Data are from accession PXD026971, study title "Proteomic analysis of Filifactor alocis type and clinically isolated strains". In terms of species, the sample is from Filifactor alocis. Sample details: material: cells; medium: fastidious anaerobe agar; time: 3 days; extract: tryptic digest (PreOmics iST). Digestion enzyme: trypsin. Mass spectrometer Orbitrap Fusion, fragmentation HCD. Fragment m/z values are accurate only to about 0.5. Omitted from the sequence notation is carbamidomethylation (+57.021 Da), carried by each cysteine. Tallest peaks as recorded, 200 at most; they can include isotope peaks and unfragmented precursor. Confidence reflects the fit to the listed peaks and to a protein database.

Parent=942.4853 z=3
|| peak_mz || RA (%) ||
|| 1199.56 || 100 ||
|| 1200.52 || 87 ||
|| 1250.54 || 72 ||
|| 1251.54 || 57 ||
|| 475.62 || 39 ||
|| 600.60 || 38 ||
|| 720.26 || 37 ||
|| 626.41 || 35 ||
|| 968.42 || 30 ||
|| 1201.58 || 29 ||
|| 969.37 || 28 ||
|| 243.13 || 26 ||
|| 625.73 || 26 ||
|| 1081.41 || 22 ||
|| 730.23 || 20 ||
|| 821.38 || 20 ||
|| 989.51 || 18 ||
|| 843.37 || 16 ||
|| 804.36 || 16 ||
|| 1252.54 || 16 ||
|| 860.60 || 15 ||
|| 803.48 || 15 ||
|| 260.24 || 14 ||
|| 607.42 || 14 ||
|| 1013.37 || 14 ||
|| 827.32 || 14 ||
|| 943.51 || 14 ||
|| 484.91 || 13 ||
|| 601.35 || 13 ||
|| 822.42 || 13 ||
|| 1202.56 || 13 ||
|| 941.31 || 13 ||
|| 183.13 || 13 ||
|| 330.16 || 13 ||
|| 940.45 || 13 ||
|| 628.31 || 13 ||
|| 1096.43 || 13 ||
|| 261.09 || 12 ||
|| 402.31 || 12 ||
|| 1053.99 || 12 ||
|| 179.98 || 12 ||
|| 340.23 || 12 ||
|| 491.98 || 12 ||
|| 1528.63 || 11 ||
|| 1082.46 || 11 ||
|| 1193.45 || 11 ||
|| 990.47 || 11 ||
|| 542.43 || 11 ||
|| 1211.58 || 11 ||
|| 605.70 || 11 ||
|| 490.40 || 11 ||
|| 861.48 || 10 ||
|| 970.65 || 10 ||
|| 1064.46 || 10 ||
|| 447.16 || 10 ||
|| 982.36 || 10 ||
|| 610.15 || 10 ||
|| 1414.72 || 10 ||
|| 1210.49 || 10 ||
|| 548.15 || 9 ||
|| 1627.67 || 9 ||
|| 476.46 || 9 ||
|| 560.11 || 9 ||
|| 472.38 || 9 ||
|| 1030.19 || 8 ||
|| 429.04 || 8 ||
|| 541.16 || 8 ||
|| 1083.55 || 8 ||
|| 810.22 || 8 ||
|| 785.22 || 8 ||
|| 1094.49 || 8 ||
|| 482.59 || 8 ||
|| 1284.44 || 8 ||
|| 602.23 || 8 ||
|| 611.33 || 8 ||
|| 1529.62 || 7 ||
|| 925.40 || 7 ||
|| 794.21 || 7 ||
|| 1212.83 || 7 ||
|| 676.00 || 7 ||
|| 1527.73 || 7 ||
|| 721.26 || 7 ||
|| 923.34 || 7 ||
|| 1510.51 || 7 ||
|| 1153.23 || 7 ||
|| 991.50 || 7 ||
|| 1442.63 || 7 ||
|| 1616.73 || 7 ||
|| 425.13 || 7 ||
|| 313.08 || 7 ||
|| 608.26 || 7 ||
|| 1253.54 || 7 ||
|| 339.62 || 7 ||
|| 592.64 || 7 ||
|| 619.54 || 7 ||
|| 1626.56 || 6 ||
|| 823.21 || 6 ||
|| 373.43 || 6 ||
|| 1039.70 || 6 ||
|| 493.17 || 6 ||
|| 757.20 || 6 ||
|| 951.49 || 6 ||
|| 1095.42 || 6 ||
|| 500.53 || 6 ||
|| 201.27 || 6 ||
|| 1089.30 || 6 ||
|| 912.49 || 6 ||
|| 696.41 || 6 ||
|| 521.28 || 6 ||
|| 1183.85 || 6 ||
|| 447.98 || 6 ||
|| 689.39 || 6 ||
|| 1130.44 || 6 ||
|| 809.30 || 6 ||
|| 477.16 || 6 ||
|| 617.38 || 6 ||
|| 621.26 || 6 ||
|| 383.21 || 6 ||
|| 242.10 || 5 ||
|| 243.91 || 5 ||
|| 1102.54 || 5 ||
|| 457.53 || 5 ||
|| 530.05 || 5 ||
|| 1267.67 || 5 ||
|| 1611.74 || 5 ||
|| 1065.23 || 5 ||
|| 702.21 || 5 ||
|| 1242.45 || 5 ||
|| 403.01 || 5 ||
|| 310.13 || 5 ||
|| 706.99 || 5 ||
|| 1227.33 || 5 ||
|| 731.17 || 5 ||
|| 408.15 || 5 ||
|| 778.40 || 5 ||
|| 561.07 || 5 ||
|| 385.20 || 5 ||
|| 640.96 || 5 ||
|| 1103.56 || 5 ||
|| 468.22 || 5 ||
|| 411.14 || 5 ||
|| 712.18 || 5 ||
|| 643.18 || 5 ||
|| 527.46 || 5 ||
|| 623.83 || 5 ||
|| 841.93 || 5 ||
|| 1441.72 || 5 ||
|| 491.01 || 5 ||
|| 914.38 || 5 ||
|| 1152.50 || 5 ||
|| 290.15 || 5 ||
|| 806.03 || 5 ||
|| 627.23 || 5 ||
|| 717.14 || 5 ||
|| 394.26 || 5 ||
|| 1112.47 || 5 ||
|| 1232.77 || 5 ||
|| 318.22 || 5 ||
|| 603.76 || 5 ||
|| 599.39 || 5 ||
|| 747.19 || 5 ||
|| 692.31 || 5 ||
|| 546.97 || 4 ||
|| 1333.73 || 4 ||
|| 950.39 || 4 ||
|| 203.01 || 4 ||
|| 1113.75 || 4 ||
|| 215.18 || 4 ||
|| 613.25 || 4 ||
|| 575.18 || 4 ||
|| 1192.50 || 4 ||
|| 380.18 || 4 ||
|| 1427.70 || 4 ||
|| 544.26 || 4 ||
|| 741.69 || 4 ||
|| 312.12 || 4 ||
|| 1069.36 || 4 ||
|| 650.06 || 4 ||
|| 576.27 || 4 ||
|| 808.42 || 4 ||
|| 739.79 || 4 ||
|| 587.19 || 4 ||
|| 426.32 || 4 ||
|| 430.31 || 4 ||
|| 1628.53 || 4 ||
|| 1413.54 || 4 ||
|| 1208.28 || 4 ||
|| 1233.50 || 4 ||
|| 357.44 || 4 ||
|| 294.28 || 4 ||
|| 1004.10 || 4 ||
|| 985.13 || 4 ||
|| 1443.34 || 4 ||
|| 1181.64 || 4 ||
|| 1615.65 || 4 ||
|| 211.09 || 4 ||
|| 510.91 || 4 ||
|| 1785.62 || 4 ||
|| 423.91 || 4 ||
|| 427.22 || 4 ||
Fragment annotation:
- y2, 260.24
- y7, 860.60
- y8, 989.51
- y9, 1102.54
- y10, 1199.56
- y10++, 600.60
- y13, 1528.63
- y18++, 1053.99
- b5, 607.42
- b6, 720.26
- b7, 821.38
- b8, 968.42
- b8++, 484.91
- b9, 1081.41
- b9++, 541.16
- b10, 1210.49
- b10++, 605.70
- b13, 1527.73
- y2-NH3, 243.13
- y5-H2O, 601.35
- y7-NH3, 843.37
- b7-H2O, 803.48
- b7-NH3, 804.36
- b9-NH3, 1064.46
- b10-NH3, 1193.45
- a8, 940.45
- b5 isotope, 608.26
- b6 isotope, 721.26
- b7 isotope, 822.42
- y7 isotope, 861.48
- y8 isotope, 990.47
- b9 isotope, 1082.46
- y10 isotope, 1200.52
- y13 isotope, 1529.62
Candidate: HIQNNITFLESDDVPLELQDMILK, secure, 99%
Mods: none; Molecular formula: C125H201N31O41S; Calculated monoisotopic mass: 2824.4317 Da; Precursor mass error: +0.8 ppm; Share of listed intensity explained: 33%; Bonds covered: 13 of 23; Species: Filifactor alocis